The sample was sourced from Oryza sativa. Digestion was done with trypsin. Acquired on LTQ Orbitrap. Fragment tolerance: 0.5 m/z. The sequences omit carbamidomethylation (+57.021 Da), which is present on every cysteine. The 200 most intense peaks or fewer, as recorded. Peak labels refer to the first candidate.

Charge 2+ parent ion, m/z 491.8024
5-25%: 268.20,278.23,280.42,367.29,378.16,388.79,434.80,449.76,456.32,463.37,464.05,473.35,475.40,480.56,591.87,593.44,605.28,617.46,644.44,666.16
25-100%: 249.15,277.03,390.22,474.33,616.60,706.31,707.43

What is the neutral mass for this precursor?
Result 981.590 Da; calc: (m/z − 1.00728) × 2.

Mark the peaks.
  249.15 a2
  277.03 b2
  367.29 y3
  390.22 b3
  463.37 y4-NH3
  480.56 y4
  593.44 y5
  616.60 b5
  706.31 y6
  707.43 y6 isotope

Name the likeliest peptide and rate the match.
LYLLLYGK - 0.99

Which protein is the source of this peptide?
Large ribosomal subunit protein mL46 (Os06g0300600, A0A0N7KLZ3), residues 125 to 132; the same sequence is also encoded elsewhere (other genes: 1).

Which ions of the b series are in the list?
b2, b3 and b5.